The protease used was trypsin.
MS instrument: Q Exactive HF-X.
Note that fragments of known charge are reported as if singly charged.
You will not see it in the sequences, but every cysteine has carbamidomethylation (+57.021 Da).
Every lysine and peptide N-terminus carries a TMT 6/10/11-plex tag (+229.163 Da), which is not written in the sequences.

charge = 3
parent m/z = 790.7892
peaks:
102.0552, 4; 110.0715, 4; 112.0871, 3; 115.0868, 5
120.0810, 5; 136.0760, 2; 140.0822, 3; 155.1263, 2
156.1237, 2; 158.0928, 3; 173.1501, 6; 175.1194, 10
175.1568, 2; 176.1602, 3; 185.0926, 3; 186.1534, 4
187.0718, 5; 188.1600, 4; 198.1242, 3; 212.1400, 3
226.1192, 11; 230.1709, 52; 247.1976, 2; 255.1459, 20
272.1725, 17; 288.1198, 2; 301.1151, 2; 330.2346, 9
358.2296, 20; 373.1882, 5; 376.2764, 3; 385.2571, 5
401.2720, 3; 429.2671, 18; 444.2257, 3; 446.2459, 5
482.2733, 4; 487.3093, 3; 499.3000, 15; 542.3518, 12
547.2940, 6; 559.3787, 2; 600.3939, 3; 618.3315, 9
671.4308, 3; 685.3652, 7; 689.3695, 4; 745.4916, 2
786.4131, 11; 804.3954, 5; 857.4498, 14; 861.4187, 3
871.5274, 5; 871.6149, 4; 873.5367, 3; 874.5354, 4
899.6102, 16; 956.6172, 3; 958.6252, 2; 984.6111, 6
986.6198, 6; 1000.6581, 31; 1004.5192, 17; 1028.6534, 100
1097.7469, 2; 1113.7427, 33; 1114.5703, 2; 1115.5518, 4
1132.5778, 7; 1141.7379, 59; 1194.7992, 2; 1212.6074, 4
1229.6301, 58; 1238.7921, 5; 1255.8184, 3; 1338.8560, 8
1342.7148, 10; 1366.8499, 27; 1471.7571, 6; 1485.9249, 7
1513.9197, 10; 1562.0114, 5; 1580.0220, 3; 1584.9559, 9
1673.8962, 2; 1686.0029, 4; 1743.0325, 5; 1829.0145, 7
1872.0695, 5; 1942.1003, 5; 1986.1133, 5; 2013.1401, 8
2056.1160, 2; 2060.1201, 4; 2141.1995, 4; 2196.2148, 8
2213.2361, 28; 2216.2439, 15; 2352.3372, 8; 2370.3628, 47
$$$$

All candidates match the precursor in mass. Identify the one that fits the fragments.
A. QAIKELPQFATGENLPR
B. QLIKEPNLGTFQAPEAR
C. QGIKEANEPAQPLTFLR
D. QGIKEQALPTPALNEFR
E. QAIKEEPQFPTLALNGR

Answer: A, QAIKELPQFATGENLPR. How many b and y ions match? 29 for A, 4 for B, 4 for C, 5 for D and 12 for E.

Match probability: 0.99
Fragment annotation:
1028.6534 b5
1141.7379 b6
1229.6301 y11
230.1709 tag ion
2370.3628 precursor
1113.7427 a6
1000.6581 a5
1366.8499 b8
255.1459 y2-NH3
358.2296 b1
429.2671 b2
272.1725 y2
1004.5192 y9
899.6102 b4
499.3000 y4
857.4498 y8
542.3518 b3
226.1192 int PQ
786.4131 y7
175.1194 y1
1513.9197 b9
1342.7148 y12
330.2346 a1
1584.9559 b10
2013.1401 y16
1338.8560 a8
1132.5778 y10
685.3652 y6
1485.9249 a9
1829.0145 y14
1471.7571 y13
187.0718 int GE
373.1882 int PQF
120.0810 immonium F
385.2571 y3
1238.7921 b7
1986.1133 b14
1743.0325 b12
1872.0695 b13
1942.1003 y15
871.6149 a4
1686.0029 b11
102.0552 immonium E
1115.5518 y10-NH3
482.2733 y4-NH3
1212.6074 y11-NH3
401.2720 a2
158.0928 y1-NH3
671.4308 int AIKE
112.0871 immonium R-NH3
444.2257 int PQFA
198.1242 int PQ-CO
487.3093 int KE
600.3939 int IKE
288.1198 int TGE
301.1151 int GEN
1114.5703 y10-H2O